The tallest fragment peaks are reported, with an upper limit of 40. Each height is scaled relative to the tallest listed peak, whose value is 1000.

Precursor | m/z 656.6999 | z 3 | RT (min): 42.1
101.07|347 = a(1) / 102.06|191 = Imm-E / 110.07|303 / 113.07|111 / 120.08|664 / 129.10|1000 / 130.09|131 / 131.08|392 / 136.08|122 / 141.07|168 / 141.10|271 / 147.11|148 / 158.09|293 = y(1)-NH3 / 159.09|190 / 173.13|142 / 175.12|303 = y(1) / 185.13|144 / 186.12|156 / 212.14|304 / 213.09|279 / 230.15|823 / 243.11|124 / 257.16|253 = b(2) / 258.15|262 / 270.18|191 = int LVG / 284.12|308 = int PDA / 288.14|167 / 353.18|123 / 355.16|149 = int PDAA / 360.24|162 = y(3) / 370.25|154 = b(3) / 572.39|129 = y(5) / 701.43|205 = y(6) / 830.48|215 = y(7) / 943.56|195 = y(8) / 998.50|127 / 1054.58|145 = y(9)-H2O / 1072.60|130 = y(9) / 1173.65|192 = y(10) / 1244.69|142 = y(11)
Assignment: [Carbamidomethyl]-AKLPDAAATELEELVGKR
ID confidence: 65%
Could also be: AK[Carbamidomethyl]LPDAAATELEELVGKR [5%]; another sequence or form [30%]

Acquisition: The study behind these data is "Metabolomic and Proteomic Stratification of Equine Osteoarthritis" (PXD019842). The biological source of the sample is Equus caballus. Sample conditions: material: synovial fluid; extract: native (no depletion). Proteolysis: trypsin. Instrument used: Q Exactive.